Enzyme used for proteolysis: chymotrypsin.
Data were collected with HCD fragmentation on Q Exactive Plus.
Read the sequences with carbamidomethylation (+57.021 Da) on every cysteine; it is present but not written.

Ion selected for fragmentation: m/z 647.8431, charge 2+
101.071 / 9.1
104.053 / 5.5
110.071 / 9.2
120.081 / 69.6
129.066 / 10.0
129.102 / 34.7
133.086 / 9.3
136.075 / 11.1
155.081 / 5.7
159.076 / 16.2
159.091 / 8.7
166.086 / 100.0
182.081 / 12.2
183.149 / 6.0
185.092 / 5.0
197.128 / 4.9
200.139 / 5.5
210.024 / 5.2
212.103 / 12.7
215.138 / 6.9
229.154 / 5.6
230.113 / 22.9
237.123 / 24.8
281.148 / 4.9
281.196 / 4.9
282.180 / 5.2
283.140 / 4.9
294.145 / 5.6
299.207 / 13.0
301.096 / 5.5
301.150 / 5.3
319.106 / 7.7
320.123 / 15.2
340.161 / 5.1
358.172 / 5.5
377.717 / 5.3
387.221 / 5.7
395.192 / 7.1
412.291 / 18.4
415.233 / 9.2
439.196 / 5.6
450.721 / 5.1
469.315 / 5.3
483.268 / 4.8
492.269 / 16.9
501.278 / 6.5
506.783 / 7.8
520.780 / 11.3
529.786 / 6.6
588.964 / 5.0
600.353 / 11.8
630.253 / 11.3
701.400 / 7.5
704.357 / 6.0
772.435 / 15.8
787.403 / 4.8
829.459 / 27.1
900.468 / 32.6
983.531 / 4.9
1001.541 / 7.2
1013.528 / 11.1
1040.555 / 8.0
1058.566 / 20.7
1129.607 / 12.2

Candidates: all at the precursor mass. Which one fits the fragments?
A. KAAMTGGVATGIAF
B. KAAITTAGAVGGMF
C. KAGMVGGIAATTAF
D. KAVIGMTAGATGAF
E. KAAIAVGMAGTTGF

D
Tally of matched b and y ions: 7 for A, 3 for B, 6 for C, 18 for D and 3 for E.

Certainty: very high, 99%
Annotated peaks:
101.071: int(AG-CO)
104.053: Imm-M
120.081: Imm-F
129.066: int(AG)
159.076: int(TG)
166.086: y1
200.139: b2
212.103: int(TAG-H2O)
230.113: int(TAG)
237.123: y2
281.196: b3-H2O
282.180: b3-NH3
294.145: y3
299.207: b3
301.150: int(TAGA)
377.717: b8-H2O++
395.192: y4
412.291: b4
415.233: b9++
469.315: b5
492.269: b11-H2O++
501.278: b11++
520.780: b12-H2O++
529.786: b12++
600.353: b6
701.400: b7
772.435: b8
829.459: b9
983.531: b11-H2O
1001.541: b11
1040.555: b12-H2O
1058.566: b12
1129.607: b13